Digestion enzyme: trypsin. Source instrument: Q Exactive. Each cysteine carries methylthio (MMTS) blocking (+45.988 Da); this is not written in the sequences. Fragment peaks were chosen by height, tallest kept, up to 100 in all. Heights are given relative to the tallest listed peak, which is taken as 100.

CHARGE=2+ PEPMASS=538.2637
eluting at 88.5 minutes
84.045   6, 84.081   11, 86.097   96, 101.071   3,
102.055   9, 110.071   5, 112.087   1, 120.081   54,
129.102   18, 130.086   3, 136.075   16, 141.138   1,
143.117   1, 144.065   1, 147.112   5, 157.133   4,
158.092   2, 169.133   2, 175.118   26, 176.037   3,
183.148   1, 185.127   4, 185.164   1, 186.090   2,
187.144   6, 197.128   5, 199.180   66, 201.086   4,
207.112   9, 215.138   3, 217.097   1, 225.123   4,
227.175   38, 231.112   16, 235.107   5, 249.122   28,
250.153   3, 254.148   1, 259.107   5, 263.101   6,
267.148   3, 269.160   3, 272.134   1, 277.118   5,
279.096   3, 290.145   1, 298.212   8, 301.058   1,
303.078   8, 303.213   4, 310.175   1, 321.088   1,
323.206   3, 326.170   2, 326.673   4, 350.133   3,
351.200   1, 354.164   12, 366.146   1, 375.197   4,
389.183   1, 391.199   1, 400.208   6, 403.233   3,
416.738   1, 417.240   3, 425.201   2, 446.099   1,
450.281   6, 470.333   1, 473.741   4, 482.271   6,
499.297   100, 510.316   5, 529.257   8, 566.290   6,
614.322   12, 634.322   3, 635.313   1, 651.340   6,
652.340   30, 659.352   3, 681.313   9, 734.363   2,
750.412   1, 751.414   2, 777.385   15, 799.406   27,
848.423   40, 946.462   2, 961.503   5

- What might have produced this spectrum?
  EFFDSFKR (99%)

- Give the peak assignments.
  immonium E-H2O at 84.045 | immonium K-NH3 at 84.081 | a1 at 102.055 | immonium R-NH3 at 112.087 | immonium F at 120.081 | y1-NH3 at 158.092 | y1 at 175.118 | a2 at 249.122 | b2-H2O at 259.107 | y4++ at 269.160 | b2 at 277.118 | y2 at 303.213 | y5++ at 326.673 | internal FDS at 350.133 | y6-H2O++ at 391.199 | y6++ at 400.208 | y3 at 450.281 | y7++ at 473.741 | precursor-H2O++ at 529.257 | y5-NH3 at 635.313 | y5 at 652.340 | y6 at 799.406
Probably mixed in: LLAYDPINR [z=2] - b2 at 227.175 | b3 at 298.212 | y4 at 499.297 | y5 at 614.322 | y6 at 777.385 | y7 at 848.423 | y8 at 961.503